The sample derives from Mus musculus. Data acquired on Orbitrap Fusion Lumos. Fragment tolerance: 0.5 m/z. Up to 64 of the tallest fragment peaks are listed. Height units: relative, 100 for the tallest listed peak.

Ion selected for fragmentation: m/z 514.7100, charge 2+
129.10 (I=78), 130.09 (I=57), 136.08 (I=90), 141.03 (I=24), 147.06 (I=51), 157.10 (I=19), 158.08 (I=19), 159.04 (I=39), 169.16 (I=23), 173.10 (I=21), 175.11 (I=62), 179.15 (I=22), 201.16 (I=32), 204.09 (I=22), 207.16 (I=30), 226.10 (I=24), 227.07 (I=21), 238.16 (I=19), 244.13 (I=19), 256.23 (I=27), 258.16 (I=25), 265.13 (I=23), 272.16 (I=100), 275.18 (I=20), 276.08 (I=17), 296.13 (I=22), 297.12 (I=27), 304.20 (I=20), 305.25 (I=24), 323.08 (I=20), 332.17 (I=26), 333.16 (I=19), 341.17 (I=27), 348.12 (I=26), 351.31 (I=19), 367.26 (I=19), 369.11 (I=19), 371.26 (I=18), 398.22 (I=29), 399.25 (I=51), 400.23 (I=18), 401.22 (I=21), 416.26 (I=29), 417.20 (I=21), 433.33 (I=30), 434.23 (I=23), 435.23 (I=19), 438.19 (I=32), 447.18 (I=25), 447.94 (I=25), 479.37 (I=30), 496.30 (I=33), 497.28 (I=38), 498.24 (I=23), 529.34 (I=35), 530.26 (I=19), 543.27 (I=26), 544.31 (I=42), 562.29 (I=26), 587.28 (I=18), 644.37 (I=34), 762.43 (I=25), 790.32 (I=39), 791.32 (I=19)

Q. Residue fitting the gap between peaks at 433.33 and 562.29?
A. The residue mass of glutamate (E) is 129.04, which matches the gap of 128.96.

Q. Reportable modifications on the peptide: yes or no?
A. Yes, list phosphorylation on S3.

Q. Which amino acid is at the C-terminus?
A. K, that is, lysine.

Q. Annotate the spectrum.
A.
y1-H2O 129.10
a2 141.03
y1 147.06
b2 169.16
y2 204.09
b3-H3PO4 238.16
y3-NH3 258.16
y3 275.18
b4-H3PO4 369.11
y5-NH3 416.26
y5 433.33
y9²⁺ 479.37
y6 562.29
y8-H3PO4 762.43

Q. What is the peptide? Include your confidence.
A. APS(ph)MEGTAGK
Est. probability: 99%
Alternative assignments: none found

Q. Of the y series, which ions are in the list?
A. y1, y2, y3, y5, y6 and y9.